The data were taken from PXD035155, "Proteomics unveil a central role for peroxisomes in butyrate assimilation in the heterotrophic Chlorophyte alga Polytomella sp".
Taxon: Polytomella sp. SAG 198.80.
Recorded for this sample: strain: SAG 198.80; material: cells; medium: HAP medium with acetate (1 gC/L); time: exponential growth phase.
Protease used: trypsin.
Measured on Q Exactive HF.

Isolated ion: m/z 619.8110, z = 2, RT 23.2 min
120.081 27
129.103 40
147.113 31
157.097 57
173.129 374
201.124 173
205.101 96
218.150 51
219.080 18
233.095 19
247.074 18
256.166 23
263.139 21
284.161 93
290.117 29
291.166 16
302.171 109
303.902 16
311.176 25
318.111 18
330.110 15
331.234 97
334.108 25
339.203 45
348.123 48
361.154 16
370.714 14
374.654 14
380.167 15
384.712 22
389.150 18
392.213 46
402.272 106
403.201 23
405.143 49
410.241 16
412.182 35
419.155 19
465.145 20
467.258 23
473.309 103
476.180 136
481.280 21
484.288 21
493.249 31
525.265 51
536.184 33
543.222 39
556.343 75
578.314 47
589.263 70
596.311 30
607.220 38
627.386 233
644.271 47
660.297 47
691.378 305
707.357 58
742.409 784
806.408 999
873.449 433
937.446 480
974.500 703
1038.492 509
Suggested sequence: SLTMDAM(ox)AALAK 0.99
Modified residues: oxidation on M7; Formula: C51H91N13O18S2; Calculated monoisotopic mass: 1237.6046 Da; Explained intensity: 85%; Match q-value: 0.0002
Peak identities:
120.081 27 ?
129.103 40 y1-H2O
147.113 31 y1
157.097 57 ?
173.129 374 a2
201.124 173 b2
205.101 96 int. TM-CO
218.150 51 y2
219.080 18 int. AM(ox)
233.095 19 int. TM
247.074 18 int. MD
256.166 23 int. AAL
263.139 21 ?
284.161 93 b3-H2O
290.117 29 int. AM(ox)A
291.166 16 ?
302.171 109 b3
303.902 16 ?
311.176 25 ?
318.111 18 int. MDA
330.110 15 int. TMD-H2O
331.234 97 y3
334.108 25 int. DAM(ox)
339.203 45 ?
348.123 48 int. TMD
361.154 16 int. AM(ox)AA
370.714 14 ?
374.654 14 ?
380.167 15 ?
384.712 22 ?
389.150 18 ?
392.213 46 ?
402.272 106 y4
403.201 23 int. M(ox)AAL
405.143 49 int. DAM(ox)A
410.241 16 ?
412.182 35 ?
419.155 19 ?
465.145 20 int. MDAM(ox)
467.258 23 ?
473.309 103 y5
476.180 136 ?
481.280 21 ?
484.288 21 ?
493.249 31 ?
525.265 51 ?
536.184 33 ?
543.222 39 ?
556.343 75 y6-CH4SO
578.314 47 ?
589.263 70 ?
596.311 30 ?
607.220 38 ?
627.386 233 y7-CH4SO
644.271 47 ?
660.297 47 ?
691.378 305 y7
707.357 58 ?
742.409 784 y8-CH4SO
806.408 999 y8
873.449 433 y9-CH4SO
937.446 480 y9
974.500 703 y10-CH4SO
1038.492 509 y10